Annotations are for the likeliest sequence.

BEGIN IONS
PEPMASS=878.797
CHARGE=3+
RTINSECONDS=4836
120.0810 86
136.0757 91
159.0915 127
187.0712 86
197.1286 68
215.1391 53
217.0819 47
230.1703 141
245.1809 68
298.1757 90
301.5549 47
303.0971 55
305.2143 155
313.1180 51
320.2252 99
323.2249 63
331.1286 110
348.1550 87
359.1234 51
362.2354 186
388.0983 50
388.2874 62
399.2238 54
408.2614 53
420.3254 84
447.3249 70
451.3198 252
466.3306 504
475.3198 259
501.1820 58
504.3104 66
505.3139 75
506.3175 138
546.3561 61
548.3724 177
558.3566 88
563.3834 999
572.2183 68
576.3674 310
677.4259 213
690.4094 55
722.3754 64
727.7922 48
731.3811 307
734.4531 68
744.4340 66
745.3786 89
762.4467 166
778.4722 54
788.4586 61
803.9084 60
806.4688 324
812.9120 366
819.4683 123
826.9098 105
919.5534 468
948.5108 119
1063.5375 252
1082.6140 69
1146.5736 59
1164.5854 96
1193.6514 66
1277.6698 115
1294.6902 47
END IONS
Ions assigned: 451.3198 is y1 +K(tmtpro), 548.3724 is y2 +P, 362.2354 is b1 +(tmtpro)-G, 475.3198 is b2 +I, 576.3674 is b3 +T, 762.4467 is b4 +W, 819.4683 is b5 +G, 948.5108 is b6 +E, 558.3566 is b3-H2O, 744.4340 is b4-H2O, 447.3249 is a2, 734.4531 is a4, 136.0757 is Imm-Y, 159.0915 is Imm-W, 305.2143 is intact tag
Peptide candidates:
* (tmtpro)-GITWGEETLM(ox)EYLENPK(tmtpro) (high)
Modifications: a TMTpro tag on the N-terminus, oxidation on M10 and a TMTpro tag on K17
Molecular formula: C106[13C]14H186N22[15N]4O37S
Calculated mass: 2633.3544 Da
Matched intensity: 26%
Bond coverage: 8 of 16
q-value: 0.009
Neutral mass: 2633.369 Da

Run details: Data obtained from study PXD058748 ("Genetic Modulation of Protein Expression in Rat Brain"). The biological source of the sample is Rattus norvegicus. Sample conditions: material: whole brain. Enzymatic digestion was performed using trypsin. Setup: Orbitrap Fusion, HCD.